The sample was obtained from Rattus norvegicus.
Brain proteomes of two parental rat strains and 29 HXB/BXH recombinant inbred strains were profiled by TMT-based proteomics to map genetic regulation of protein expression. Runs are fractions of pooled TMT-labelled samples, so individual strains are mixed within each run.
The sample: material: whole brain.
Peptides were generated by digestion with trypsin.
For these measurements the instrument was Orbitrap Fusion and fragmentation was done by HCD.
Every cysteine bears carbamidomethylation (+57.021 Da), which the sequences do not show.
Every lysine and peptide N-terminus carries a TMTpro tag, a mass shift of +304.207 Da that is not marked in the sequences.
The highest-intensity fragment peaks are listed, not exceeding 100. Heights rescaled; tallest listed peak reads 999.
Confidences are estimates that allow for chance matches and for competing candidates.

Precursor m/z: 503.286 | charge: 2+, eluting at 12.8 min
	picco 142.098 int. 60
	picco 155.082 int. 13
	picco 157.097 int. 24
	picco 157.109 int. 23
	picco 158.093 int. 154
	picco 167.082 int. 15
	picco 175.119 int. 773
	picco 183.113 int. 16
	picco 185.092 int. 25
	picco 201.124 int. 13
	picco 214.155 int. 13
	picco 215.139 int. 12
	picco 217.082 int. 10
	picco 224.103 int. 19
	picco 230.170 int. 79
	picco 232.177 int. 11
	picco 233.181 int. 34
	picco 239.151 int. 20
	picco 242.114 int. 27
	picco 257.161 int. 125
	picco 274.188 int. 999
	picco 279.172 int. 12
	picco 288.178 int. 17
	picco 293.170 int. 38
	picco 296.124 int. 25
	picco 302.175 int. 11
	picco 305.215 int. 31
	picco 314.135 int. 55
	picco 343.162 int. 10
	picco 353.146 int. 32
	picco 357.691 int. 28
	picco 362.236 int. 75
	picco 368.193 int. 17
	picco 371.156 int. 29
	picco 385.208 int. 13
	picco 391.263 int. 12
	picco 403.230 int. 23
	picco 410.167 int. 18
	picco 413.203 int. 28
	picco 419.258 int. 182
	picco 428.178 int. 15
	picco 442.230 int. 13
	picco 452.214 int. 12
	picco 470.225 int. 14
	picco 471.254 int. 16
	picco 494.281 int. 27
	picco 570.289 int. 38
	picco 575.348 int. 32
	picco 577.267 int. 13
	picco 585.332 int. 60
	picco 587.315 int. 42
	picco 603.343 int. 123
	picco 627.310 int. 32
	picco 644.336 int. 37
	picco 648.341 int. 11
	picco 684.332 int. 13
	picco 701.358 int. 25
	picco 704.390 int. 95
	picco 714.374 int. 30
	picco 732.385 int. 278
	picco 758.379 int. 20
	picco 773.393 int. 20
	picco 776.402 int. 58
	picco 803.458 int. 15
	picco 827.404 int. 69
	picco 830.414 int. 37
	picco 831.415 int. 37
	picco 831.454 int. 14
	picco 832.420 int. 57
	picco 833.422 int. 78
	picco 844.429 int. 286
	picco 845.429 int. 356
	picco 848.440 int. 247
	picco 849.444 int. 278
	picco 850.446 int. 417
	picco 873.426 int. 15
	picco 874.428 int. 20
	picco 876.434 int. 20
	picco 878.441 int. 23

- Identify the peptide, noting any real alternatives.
  1. GGPSEVR | highly likely

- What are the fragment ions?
  175.119 = y1, 274.188 = y2, 403.230 = y3, 587.315 = y5, 644.336 = y6, 362.236 = b1, 419.258 = b2, 603.343 = b4, 732.385 = b5, 831.454 = b6, 157.109 = y1-18, 158.093 = y1-17, 257.161 = y2-17, 570.289 = y5-17, 627.310 = y6-17, 585.332 = b4-18, 714.374 = b5-18, 391.263 = a2, 575.348 = a4, 704.390 = a5, 803.458 = a6, 494.281 = parent-18^2, 155.082 = int. GP, 157.097 = int. PS-28, 167.082 = int. PS-18, 185.092 = int. PS, 217.082 = int. SE, 224.103 = int. GPS-18, 242.114 = int. GPS, 296.124 = int. PSE-18, 314.135 = int. PSE, 371.156 = int. GPSE, 413.203 = int. PSEV, 305.215 = intact tag